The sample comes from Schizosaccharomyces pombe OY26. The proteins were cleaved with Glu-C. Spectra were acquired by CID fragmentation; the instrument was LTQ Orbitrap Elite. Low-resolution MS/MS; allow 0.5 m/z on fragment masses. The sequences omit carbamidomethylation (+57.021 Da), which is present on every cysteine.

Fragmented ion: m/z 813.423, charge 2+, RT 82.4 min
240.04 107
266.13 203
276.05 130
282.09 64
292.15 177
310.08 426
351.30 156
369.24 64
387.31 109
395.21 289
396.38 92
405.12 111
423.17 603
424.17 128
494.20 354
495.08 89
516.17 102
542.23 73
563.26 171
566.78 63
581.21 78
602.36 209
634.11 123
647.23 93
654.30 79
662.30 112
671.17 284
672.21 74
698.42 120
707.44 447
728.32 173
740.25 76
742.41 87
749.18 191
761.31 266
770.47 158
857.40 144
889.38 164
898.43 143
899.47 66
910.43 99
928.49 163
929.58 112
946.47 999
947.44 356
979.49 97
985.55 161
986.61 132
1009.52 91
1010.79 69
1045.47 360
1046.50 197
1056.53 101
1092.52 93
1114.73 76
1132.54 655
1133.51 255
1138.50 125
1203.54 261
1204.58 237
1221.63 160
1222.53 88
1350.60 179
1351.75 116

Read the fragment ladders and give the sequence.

The neutral mass calculated from the precursor m/z 813.423 and charge 2+ is 1624.831 Da.

y ladder as read from the C-terminus, with water plus a proton (19.018) as the base:
y2 276.05: +257.03 = a mass that would fit A + W, or C(+57.02) + P, or E + K/Q, or R + T
y(n) 647.23: +371.18 = a stretch that the mass alone does not identify
y(n) 761.31: +114.08 = N
y(n) 889.38: +128.07 = K/Q
y(n) 946.47: +57.09 = G
y(n) 1045.47: +99.00 = V
y(n) 1132.54: +87.07 = S
y(n) 1203.54: +71.00 = A
MH+ exceeds the last y ion by 422.30, corresponding to a stretch that the mass alone does not identify

Reading the b ions from the N-terminus, with a proton (1.007) as the start:
b(n) 310.08: +309.07 = a stretch that the mass alone does not identify
b(n) 423.17: +113.09 = L/I
b(n) 494.20: +71.03 = A
b(n) 581.21: +87.01 = S
b(n) 979.49: +398.28 = a stretch that the mass alone does not identify
b(n) 1092.52: +113.03 = L/I
b(n) 1221.63: +129.11 = E
b(n) 1350.60: +128.97 = E
Subtracting water and the last b ion from MH+: 257.23 = a mass that would fit A + W, or C(+57.02) + P, or E + K/Q, or R + T

Together the steps give [309.07]LASVG(K/Q)NLEE[257.03], with each open stretch written as its mass. L = Leu or Ile.

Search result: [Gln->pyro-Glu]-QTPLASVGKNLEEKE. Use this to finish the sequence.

309.07 = [Gln->pyro-Glu]-QTP (calculated 309.132)
257.03 = KE (calculated 257.138)
Total: 1624.831 Da calculated, 1624.831 Da from the precursor.

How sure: high, 99%
Annotated peaks:
m/z 276.05: y2
m/z 282.09: a3
m/z 292.15: b3-H2O
m/z 310.08: b3
m/z 395.21: a4
m/z 405.12: y3 or b4-H2O
m/z 423.17: b4
m/z 424.17: b4 iso1
m/z 494.20: b5
m/z 495.08: b5 iso1
m/z 516.17: y4-H2O
m/z 563.26: b6-H2O
m/z 566.78: y10 2+
m/z 581.21: b6
m/z 602.36: y11 2+ or b12-H2O 2+
m/z 647.23: y5
m/z 662.30: b7-H2O
m/z 707.44: y13 2+
m/z 761.31: y6
m/z 889.38: y7
m/z 946.47: y8
m/z 947.44: y8 iso1
m/z 979.49: b10
m/z 1045.47: y9
m/z 1046.50: y9 iso1
m/z 1092.52: b11
m/z 1132.54: y10
m/z 1133.51: y10 iso1
m/z 1203.54: y11
m/z 1221.63: b12
m/z 1222.53: b12 iso1
m/z 1350.60: b13
m/z 1351.75: b13 iso1